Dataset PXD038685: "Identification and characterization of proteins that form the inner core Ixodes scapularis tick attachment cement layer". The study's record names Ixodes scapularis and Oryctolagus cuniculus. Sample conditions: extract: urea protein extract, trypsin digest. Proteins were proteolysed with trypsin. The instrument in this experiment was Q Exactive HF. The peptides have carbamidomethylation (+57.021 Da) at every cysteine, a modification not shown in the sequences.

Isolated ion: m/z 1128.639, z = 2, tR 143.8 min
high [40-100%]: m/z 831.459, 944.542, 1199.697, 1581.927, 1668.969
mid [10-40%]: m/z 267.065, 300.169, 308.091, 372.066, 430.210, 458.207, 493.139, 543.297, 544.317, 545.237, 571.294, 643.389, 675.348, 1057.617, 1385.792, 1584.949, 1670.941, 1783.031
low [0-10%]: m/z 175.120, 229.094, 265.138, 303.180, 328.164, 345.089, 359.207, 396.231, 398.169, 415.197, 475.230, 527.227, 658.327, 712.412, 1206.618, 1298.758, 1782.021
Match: GGNVFLSPVSVAAILGMVQLGAR - 0.99
Modified residues: none
Formula: C101H170N28O28S
Calculated mass: 2255.2460 Da
Bond coverage: 15 of 22
Protein: Serine protease inhibitor, putative (IscW_ISCW005088, B7PH24)
Position in protein: 349-371
Protein's organism: Ixodes scapularis
Peak labels:
mz,ion
175.120,y1
303.180,y3
544.317,y5
643.389,y6
831.459,y8
944.542,y9
1057.617,y10
1199.697,y12
1298.758,y13
1385.792,y14
1581.927,y16
1668.969,y17
1782.021,y18
229.094,b3
328.164,b4
475.230,b5
675.348,b7
458.207,b5-NH3
571.294,b6-NH3
658.327,b7-NH3
300.169,a4
1783.031,y18 iso1